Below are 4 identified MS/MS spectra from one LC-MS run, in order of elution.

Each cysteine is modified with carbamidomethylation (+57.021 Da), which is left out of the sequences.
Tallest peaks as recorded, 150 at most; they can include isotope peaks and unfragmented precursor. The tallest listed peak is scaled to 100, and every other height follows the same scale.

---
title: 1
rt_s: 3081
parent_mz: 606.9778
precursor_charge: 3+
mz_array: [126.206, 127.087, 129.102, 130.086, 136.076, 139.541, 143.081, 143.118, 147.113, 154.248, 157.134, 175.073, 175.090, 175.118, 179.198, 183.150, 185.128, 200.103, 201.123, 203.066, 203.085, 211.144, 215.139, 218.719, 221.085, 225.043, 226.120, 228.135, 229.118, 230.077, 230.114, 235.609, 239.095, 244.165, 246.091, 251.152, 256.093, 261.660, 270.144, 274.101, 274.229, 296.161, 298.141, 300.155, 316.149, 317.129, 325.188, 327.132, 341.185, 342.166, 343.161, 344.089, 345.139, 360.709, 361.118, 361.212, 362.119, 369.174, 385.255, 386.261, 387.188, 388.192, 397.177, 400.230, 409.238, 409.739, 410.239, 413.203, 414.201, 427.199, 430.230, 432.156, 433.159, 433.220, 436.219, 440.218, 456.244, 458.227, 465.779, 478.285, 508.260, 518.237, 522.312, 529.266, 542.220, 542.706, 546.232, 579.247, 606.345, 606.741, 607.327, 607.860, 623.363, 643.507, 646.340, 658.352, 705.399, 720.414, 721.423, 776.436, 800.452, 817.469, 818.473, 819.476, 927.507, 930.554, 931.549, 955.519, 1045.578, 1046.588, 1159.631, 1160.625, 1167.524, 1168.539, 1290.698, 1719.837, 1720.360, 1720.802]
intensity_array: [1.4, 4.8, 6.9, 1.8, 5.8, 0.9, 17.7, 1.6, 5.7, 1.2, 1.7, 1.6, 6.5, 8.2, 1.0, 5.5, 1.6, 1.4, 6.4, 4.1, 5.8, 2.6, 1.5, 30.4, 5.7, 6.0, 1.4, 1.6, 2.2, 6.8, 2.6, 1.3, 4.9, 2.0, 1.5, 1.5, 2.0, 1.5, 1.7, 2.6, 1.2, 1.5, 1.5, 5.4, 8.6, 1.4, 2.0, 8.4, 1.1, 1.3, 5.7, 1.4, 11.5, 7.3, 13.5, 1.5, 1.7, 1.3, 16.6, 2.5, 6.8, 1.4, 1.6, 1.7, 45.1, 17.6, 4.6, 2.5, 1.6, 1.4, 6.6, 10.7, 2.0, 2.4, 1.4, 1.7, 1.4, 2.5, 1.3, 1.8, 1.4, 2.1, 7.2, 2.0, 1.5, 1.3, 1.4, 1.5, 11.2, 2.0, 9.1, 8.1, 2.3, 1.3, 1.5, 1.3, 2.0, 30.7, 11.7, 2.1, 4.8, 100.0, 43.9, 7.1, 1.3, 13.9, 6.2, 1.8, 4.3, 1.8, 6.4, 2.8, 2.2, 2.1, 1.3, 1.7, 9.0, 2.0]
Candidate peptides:
1. AASDIAMNDLPPTHPIR | 99%
Formula: C78H127N23O25S
Explained peaks: 143.08 (b2), 157.13 (internal IA-28), 175.07 (internal SD-28), 175.09 (internal AM-28), 175.12 (y1), 183.15 (internal LP-28), 185.13 (internal IA), 201.12 (internal DI-28), 203.07 (internal SD), 203.09 (internal AM), 211.14 (internal LP), 229.12 (internal DI), 230.08 (internal ND), 230.11 (b3), 246.09 (internal MN), 256.09 (internal ASD-18), 261.66 (y4^2), 274.10 (internal ASD), 296.16 (internal PPT), 298.14 (internal SDI-18), 300.16 (internal DIA), 316.15 (internal SDI), 317.13 (internal AMN), 327.13 (b4-18), 343.16 (internal NDL), 345.14 (b4), 360.71 (y6^2), 361.12 (internal MND), 361.21 (y6^2+i), 362.12 (internal MND+i), 385.26 (y3), 386.26 (y3+i), 387.19 (internal ASDI), 388.19 (internal ASDI+i), 400.23 (y7-18^2), 409.24 (y7^2), 409.74 (y7^2+i), 410.24 (y7^2+2i), 430.23 (a5), 432.16 (internal AMND), 433.16 (internal AMND+i), 433.22 (internal PPTH), 440.22 (b5-18), 458.23 (b5), 465.78 (y8^2), 522.31 (y4), 529.27 (b6), 623.36 (y5), 720.41 (y6), 721.42 (y6+i), 800.45 (y7-17), 817.47 (y7), 818.47 (y7+i), 819.48 (y7+2i), 930.55 (y8), 931.55 (y8+i), 1045.58 (y9), 1046.59 (y9+i), 1159.63 (y10), 1160.63 (y10+i)

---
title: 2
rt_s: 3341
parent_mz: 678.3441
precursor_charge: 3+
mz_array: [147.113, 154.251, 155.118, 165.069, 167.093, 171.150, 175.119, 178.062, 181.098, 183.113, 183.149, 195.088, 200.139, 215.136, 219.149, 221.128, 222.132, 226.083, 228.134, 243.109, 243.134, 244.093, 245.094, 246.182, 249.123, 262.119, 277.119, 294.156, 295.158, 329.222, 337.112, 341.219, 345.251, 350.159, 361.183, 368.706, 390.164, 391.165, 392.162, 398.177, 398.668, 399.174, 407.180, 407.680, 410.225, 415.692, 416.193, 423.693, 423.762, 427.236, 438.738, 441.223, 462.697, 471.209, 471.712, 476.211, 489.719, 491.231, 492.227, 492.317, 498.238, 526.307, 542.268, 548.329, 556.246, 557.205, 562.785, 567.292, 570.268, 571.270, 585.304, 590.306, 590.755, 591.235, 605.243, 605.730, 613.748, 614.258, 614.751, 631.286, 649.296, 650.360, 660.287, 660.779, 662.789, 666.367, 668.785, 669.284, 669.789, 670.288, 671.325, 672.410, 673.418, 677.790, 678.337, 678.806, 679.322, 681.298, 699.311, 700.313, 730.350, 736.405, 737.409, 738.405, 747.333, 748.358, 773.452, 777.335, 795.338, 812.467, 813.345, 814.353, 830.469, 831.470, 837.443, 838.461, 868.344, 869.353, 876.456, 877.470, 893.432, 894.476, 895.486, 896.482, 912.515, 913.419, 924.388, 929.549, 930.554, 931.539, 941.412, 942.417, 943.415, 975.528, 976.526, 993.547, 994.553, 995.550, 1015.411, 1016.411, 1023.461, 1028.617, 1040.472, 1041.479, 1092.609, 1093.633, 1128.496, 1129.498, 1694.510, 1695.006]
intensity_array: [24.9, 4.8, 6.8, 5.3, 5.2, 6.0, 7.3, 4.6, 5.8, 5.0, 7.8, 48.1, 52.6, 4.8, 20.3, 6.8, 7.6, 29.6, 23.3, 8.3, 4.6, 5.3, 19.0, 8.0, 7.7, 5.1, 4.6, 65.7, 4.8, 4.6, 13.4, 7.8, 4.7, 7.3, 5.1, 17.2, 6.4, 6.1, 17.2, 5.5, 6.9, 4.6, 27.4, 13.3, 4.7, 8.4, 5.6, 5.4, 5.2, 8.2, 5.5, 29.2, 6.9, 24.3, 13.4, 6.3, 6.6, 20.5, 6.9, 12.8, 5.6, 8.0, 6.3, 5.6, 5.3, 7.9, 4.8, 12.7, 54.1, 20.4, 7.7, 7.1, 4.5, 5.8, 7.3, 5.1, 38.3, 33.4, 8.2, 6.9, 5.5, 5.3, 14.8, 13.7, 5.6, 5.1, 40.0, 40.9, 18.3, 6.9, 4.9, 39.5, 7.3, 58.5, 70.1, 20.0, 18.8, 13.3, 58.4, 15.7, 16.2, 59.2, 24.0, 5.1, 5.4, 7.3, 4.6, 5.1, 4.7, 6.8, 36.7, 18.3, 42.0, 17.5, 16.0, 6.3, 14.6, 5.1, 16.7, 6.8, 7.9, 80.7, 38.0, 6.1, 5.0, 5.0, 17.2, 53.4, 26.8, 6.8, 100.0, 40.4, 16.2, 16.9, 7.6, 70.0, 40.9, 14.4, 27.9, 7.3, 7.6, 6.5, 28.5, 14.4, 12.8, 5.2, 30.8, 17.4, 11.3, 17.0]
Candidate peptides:
1. GHVFEENQVVGTPM[Oxidation]FVVK | 99%
Formula: C92H141N23O27S
Explained peaks: 147.11 (y1), 167.09 (a2), 195.09 (b2), 200.14 (internal QV-28), 226.08 (internal EN-18), 228.13 (internal QV), 243.11 (internal NQ), 244.09 (internal EN), 245.09 (internal PM[Oxidation]), 246.18 (y2), 249.12 (internal FE-28), 277.12 (internal FE), 294.16 (b3), 295.16 (b3+i), 345.25 (y3), 350.16 (b6^2), 368.71 (y6^2), 392.16 (internal PM[Oxidation]F), 398.18 (b7-18^2), 398.67 (b7-17^2), 407.18 (b7^2), 407.68 (b7^2+i), 410.23 (y7-18^2), 438.74 (y8-18^2), 441.22 (b4), 462.70 (b8-17^2), 471.21 (b8^2), 471.71 (b8^2+i), 491.23 (internal PM[Oxidation]FV), 492.32 (y4), 542.27 (a5), 570.27 (b5), 571.27 (b5+i), 672.41 (y6-64), 673.42 (y6-64+i), 681.30 (b6-18), 699.31 (b6), 700.31 (b6+i), 736.41 (y6), 737.41 (y6+i), 773.45 (y7-64), 795.34 (b7-18), 813.35 (b7), 814.35 (b7+i), 876.46 (y8-18), 894.48 (y8), 895.49 (y8+i), 896.48 (y8+2i), 913.42 (a8), 924.39 (b8-17), 929.55 (y9-64), 930.55 (y9-64+i), 941.41 (b8), 942.42 (b8+i), 943.42 (b8+2i), 975.53 (y9-18), 976.53 (y9-18+i), 993.55 (y9), 994.55 (y9+i), 995.55 (y9+2i), 1023.46 (b9-17), 1028.62 (y10-64), 1040.47 (b9), 1041.48 (b9+i), 1092.61 (y10)

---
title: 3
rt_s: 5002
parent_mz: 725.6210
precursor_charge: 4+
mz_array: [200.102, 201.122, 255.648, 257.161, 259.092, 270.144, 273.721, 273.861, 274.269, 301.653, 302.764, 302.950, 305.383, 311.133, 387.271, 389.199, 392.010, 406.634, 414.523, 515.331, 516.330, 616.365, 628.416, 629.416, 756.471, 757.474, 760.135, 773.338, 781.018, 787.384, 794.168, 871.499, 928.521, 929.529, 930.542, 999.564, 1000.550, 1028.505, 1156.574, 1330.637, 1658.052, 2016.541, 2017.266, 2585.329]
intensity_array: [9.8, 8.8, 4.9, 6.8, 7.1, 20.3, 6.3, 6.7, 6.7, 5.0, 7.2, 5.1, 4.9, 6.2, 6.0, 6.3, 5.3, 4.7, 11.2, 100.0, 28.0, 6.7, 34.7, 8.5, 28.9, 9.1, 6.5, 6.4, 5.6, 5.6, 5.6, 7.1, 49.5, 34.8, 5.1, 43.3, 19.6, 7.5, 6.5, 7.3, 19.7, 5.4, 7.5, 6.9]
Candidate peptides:
1. STVTGVEMFHQILEEAQAGDQLGALVR | 90%
Formula: C125H203N35O42S
Explained peaks: 200.10 (internal AQ), 201.12 (internal TV), 257.16 (y2-17), 259.09 (internal EE), 270.14 (b3-18), 387.27 (y3), 389.20 (b4), 515.33 (y5), 516.33 (y5+i), 628.42 (y6), 629.42 (y6+i), 756.47 (y7), 757.47 (y7+i), 871.50 (y8), 928.52 (y9), 929.53 (y9+i), 999.56 (y10), 1330.64 (b12)

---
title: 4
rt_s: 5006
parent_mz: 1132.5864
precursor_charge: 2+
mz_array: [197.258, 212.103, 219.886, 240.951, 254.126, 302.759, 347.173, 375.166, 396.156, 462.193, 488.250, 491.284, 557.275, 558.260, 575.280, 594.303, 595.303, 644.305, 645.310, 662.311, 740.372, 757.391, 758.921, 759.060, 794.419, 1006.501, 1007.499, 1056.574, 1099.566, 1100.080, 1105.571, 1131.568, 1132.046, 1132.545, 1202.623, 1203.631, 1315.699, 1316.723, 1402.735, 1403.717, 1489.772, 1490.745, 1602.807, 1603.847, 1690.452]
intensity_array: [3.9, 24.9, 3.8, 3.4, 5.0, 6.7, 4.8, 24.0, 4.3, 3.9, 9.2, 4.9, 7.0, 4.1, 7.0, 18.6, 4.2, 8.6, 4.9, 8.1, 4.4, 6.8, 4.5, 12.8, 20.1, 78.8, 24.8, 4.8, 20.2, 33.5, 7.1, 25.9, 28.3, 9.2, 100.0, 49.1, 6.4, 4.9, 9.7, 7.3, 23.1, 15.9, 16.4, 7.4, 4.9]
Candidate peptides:
1. SSLPNYLSSLPVPDSIGGWFK | 90%
Formula: C106H158N24O31
Explained peaks: 212.10 (internal PN), 375.17 (internal PNY), 488.25 (internal LPNY), 575.28 (internal PNYLS), 594.30 (y5), 595.30 (y5+i), 644.31 (b6-18), 645.31 (b6-18+i), 662.31 (b6), 757.39 (b7-18), 794.42 (y7), 1006.50 (y9), 1007.50 (y9+i), 1105.57 (y10), 1202.62 (y11), 1203.63 (y11+i), 1315.70 (y12), 1402.74 (y13), 1489.77 (y14)

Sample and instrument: Sample origin: Drosophila melanogaster. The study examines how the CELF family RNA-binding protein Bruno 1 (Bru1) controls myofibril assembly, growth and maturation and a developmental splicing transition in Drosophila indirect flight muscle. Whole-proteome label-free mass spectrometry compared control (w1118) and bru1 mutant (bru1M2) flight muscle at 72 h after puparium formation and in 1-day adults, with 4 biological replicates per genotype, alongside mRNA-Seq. Conditions of this sample: material: flight muscle. The protein sample was treated with trypsin for digestion. Fragmentation by HCD; spectra measured on Q Exactive HF.